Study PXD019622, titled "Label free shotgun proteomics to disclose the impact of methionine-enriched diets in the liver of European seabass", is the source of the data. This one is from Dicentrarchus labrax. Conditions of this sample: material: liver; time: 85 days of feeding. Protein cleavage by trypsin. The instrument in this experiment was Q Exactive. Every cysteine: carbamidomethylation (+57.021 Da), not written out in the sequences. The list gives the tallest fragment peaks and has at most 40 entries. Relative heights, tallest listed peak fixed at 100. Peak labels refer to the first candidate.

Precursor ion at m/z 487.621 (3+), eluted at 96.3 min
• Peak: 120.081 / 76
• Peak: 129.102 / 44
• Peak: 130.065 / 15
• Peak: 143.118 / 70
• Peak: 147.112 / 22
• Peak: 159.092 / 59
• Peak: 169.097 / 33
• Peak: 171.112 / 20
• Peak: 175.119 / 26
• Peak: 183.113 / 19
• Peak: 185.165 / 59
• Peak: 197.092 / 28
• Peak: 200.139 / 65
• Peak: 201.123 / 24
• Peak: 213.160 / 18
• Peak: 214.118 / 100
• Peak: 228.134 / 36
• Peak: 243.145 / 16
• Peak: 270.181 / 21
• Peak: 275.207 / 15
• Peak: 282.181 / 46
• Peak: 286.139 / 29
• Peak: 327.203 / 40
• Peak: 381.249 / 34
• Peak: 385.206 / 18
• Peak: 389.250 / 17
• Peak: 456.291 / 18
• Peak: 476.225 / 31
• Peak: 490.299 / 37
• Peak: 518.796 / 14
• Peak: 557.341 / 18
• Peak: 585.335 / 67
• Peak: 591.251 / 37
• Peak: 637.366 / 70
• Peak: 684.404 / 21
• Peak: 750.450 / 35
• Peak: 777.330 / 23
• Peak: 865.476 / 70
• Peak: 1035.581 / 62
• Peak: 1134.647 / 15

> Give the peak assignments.
147.112 y1
275.207 y2
389.250 y3
490.299 y4
637.366 y5
750.450 y6
865.476 y7
1035.581 y9
1134.647 y10
214.118 b2
327.203 b3
129.102 y1-H2O
197.092 b2-NH3
270.181 int LVG
286.139 int GID
385.206 int VGID
120.081 immonium F

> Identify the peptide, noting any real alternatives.
VNLVGIDIFTNKK (confidence 99%)

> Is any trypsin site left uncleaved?
1 altogether: after K12.

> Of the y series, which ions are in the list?
y1, y2, y3, y4, y5, y6, y7, y9 and y10.